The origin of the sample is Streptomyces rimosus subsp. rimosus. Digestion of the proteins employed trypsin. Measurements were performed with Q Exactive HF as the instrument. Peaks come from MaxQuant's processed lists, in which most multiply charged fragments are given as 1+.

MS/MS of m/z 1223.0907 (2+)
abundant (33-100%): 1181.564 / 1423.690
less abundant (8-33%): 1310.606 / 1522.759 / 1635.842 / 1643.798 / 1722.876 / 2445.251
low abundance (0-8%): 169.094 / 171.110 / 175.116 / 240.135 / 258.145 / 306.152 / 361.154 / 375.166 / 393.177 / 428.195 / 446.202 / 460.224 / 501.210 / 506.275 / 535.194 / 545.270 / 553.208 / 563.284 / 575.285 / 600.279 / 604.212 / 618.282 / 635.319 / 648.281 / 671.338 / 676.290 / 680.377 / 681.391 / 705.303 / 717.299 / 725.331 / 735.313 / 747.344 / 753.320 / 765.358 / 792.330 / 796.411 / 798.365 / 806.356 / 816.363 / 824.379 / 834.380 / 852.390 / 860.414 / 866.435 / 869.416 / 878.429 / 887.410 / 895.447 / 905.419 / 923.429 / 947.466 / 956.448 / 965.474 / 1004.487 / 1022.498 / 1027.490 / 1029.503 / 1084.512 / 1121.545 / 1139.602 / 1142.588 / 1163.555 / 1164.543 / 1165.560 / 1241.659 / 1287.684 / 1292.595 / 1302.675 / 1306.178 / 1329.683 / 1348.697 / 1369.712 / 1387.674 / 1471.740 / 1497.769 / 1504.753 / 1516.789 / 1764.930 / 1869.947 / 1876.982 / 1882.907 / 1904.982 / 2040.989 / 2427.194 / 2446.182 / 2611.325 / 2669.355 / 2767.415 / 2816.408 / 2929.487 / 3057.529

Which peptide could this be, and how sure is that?
AVSFGTC[+57.0215]SLVLEPGASAYESLMR [99%]

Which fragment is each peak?
240.135 [b3-H2O]; 258.145 [b3]; 361.154 [int. C[+57.0215]SL]; 393.177 [int. SFGT]; 460.224 [int. C[+57.0215]SLV]; 506.275 [y4]; 545.270 [b6-H2O]; 563.284 [b6]; 635.319 [y5]; 705.303 [b7-H2O]; 792.330 [b8-H2O]; 852.390 [y7-NH3]; 869.416 [y7]; 905.419 [b9-H2O]; 923.429 [b9]; 956.448 [y8]; 1004.487 [b10-H2O]; 1022.498 [b10]; 1027.490 [y9]; 1084.512 [y10]; 1163.555 [y11-H2O]; 1164.543 [y11-NH3]; 1181.564 [y11]; 1292.595 [y12-H2O]; 1310.606 [y12]; 1423.690 [y13]; 1504.753 [y14-H2O]; 1522.759 [y14]; 1635.842 [y15]; 1722.876 [y16]; 1882.907 [y17]; 2040.989 [y19]